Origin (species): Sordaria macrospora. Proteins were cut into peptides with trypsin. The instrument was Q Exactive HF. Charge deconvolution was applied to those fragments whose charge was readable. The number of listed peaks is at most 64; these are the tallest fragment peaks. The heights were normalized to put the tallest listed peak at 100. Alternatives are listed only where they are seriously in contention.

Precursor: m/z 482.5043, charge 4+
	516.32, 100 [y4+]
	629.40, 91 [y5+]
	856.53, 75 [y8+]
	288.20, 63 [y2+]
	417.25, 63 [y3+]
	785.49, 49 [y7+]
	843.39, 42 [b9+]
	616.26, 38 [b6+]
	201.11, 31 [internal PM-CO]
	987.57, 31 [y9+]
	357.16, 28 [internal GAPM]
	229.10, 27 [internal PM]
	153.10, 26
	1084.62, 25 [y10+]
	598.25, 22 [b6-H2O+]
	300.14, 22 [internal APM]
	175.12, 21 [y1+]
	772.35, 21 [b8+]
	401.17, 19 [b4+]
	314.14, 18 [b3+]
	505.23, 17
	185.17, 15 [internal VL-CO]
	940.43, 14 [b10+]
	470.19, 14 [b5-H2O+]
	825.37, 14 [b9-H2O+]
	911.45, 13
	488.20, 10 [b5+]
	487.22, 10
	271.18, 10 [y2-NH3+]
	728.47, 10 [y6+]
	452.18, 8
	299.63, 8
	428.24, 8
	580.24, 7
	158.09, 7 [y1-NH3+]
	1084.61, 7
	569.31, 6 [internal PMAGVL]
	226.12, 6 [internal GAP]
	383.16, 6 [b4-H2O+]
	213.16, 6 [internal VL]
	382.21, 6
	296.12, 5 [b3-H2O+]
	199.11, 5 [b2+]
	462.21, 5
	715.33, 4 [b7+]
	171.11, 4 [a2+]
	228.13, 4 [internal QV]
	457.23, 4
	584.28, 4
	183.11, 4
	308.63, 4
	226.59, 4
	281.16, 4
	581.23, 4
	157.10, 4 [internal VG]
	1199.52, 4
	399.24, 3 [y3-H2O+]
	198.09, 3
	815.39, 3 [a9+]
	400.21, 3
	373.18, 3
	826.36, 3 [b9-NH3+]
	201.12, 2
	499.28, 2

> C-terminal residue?
Arginine, R.

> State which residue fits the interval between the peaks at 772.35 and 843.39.
The spacing comes out at 71.04. That corresponds to alanine (A), residue mass 71.04.

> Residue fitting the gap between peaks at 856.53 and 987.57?
Delta = 131.04; match: methionine (M) (residue mass 131.04).

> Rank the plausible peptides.
PTDSSQVGAPMAGVLVELR, firm

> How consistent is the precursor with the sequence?
Compared with the calculated m/z (482.5043), the error amounts to 0.0 ppm.

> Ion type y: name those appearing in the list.
y1, y2, y3, y4, y5, y6, y7, y8, y9 and y10.

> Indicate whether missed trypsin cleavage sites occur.
It has none.

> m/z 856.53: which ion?
It is y8+ at m/z 856.53: the last 8 residues (AGVLVELR), charge 1+.